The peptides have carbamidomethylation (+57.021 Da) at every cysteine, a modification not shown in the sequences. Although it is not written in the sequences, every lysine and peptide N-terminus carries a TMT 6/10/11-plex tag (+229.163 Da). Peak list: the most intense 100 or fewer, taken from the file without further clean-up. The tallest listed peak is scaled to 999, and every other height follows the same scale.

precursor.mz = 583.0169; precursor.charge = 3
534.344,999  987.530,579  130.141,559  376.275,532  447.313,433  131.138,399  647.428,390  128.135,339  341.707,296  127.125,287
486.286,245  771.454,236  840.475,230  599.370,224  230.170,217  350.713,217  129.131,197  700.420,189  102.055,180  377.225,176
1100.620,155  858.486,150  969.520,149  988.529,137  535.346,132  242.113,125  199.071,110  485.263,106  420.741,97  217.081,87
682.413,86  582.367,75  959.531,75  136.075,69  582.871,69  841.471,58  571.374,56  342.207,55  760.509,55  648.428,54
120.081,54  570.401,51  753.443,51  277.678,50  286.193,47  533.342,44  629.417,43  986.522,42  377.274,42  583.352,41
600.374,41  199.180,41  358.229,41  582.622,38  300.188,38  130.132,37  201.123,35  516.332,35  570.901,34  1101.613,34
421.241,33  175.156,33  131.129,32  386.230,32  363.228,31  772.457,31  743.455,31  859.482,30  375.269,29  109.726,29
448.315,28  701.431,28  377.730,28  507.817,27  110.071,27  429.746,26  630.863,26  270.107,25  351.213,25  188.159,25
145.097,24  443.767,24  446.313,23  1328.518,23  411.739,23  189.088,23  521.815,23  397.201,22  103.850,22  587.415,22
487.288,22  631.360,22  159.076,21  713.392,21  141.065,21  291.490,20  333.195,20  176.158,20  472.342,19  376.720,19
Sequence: QQITASELLSAK [99%]
PTMs: only the fixed ones
Chemical formula: C71[13C]8H137N17[15N]2O24
Monoisotopic mass: 1746.0293 Da
Explained intensity: 76%
Source protein: Epiplakin 1 (LOC121109863, A0A8V0XU44)
Location: 2226-2237
Observed mass: 1746.029 Da
Residues the ladder does not order: none
Peak identities:
imm E 102.055
tag reporter 127.125
tag reporter 128.135
tag reporter 129.131
tag reporter 130.132
tag reporter 130.141
tag reporter 131.138
int AS-H2O 141.065
int AS 159.076
int SE-CO 189.088
int SE-H2O 199.071
int LS 201.123
int SE 217.081
intact tag 230.170
b1 358.229
y1 376.275
y1 isotope 377.274
y2 447.313
y2 isotope 448.315
b2 486.286
b2 isotope 487.288
y3-H2O 516.332
y3 534.344
y3 isotope 535.346
a3 571.374
b3 599.370
b3 isotope 600.374
y4-H2O 629.417
y4 647.428
y4 isotope 648.428
b4-H2O 682.413
b4 700.420
a5 743.455
b5-H2O 753.443
y5 760.509
b5 771.454
b5 isotope 772.457
b6-H2O 840.475
b6-H2O isotope 841.471
b6 858.486
b6 isotope 859.482
a7 959.531
b7-H2O 969.520
b7 987.530
b7 isotope 988.529
b8 1100.620

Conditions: Organism: Gallus gallus. Sample conditions: strain: specific-pathogen-free chicken; material: bursa of Fabricius; fraction: 5. Proteins were digested with trypsin. Mass spectrometer: Q Exactive Plus. Fragmentation method: HCD.